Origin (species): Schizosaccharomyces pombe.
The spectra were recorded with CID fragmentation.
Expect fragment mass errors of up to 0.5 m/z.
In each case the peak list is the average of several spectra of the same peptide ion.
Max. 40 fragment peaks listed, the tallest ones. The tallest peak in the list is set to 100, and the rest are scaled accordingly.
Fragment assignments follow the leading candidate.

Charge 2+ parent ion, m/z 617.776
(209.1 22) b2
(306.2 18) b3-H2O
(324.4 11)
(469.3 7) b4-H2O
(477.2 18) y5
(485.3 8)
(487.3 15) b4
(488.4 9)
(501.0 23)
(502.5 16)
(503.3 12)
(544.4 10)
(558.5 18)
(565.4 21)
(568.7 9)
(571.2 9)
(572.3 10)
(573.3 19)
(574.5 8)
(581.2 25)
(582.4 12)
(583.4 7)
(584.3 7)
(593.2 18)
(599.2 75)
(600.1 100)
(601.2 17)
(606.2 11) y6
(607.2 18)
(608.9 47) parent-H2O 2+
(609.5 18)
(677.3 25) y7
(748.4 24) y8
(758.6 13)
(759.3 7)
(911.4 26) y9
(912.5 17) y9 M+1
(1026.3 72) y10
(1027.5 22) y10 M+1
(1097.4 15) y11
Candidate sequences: {"HADYAAESGASR": 0.99}
Mods: none; Elemental formula: C50H75N17O20; Monoisotopic mass: 1233.5374 Da; Explained intensity: 40%; Bonds covered: 7 of 11; Organism: Schizosaccharomyces pombe; Residues whose order the peaks leave open: S8-R12